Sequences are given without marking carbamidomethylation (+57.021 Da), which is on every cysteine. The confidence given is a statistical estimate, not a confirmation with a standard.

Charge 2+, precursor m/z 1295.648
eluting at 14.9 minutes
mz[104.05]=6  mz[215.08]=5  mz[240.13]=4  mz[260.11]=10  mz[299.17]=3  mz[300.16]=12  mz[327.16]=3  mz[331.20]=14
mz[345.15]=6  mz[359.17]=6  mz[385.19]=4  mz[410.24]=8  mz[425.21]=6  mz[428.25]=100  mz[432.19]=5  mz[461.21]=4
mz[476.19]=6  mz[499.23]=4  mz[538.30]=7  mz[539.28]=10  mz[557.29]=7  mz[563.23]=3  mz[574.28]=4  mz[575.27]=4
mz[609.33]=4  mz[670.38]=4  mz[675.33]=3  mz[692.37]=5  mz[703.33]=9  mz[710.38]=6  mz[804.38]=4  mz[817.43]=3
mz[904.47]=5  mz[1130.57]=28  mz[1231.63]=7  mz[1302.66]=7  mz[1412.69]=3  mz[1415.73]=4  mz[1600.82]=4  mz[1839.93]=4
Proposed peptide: GAMVASFSPAAGQLATPESFIEPPSK
Match confidence: almost certain
Modified residues: none; Elemental formula: C116H180N28O37S; Monoisotopic mass: 2589.2785 Da; Backbone bonds with an ion: 14 of 25; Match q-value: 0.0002
Ion assignments: 104.05: Imm-M, 240.13: int(PAA), 260.11: b3, 299.17: int(GQL), 327.16: int(SPAA), 331.20: y3, 359.17: b4, 410.24: y4-H2O, 425.21: int(PAAGQ), 428.25: y4, 499.23: b6-H2O, 538.30: int(PAAGQL), 539.28: y5-H2O, 557.29: y5, 574.28: int(PESFI), 670.38: y6, 703.33: int(PESFIE), 817.43: y7, 904.47: y8, 1130.57: y10, 1231.63: y11, 1302.66: y12, 1415.73: y13, 1600.82: y15, 1839.93: y18

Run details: Digestion: trypsin. Instrument: Orbitrap Fusion Lumos.